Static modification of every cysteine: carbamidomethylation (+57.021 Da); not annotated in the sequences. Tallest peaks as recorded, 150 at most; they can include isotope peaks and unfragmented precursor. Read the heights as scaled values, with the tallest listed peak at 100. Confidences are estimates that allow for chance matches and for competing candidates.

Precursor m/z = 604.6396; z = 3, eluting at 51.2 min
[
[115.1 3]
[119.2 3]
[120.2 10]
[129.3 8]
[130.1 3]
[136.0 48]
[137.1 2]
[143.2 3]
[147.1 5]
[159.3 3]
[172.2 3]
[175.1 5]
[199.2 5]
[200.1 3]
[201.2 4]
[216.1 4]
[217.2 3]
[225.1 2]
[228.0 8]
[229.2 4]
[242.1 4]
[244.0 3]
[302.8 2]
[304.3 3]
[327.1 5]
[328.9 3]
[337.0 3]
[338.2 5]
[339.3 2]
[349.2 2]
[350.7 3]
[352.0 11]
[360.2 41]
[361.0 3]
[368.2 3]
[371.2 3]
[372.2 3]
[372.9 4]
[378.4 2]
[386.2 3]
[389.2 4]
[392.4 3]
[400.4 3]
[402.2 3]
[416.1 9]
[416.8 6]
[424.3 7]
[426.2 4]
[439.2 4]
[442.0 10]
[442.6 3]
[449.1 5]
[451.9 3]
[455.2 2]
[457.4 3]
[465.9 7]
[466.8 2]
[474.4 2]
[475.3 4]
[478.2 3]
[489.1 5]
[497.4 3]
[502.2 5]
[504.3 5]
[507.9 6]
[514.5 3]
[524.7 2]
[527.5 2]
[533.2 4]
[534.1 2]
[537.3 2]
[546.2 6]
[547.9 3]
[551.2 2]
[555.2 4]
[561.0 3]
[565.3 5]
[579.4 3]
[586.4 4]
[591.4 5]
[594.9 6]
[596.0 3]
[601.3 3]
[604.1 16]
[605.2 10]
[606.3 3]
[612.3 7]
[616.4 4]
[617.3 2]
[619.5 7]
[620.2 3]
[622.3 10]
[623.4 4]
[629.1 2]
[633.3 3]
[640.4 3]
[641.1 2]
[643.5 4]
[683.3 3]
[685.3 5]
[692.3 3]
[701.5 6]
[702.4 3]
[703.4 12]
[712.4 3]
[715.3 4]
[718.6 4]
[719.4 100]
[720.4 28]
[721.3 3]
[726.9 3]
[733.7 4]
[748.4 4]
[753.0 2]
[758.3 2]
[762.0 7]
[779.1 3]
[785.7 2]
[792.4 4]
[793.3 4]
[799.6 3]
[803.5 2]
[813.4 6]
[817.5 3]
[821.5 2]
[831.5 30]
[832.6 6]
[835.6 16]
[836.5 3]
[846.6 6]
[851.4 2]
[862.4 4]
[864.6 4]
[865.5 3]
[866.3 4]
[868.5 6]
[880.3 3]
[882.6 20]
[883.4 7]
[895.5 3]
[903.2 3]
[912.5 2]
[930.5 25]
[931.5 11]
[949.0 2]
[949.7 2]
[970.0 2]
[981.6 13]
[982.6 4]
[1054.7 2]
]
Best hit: SKGAMEVQVYPGSSLMK
Confidence: 0.99
Modifications: none | Molecular formula: C78H130N20O25S2 | Theoretical neutral mass: 1810.8957 Da | Precursor mass error: +0.7 ppm | Protein match: C4-dicarboxylate ABC transporter (dctP, A0A1S1P477) | Species: Methylorubrum extorquens | Neutral mass: 1810.897 Da | Order taken from the database: S1-M5, E6-V7, G12-K17
Fragment assignments: 136.0 [imm. Y], 360.2 [y7^2], 416.1 [b8^2], 442.0 [y8^2], 475.3 [b5], 622.3 [y6], 623.4 [y6 M+1], 703.4 [b7], 719.4 [y7], 720.4 [y7 M+1], 831.5 [b8], 832.6 [b8 M+1], 882.6 [y8], 883.4 [y8 M+1], 930.5 [b9], 931.5 [b9 M+1], 981.6 [y9], 982.6 [y9 M+1]

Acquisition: Sample origin: Methylorubrum extorquens PA1. Recorded for this sample: strain: PA1; material: bacterial cells; setting: in planta (Arabidopsis thaliana phyllosphere). The peptides result from digestion with trypsin. Fragment spectra were generated by HCD and measured on Orbitrap Fusion. Fragments were measured at unit resolution, so match them within 0.5 m/z.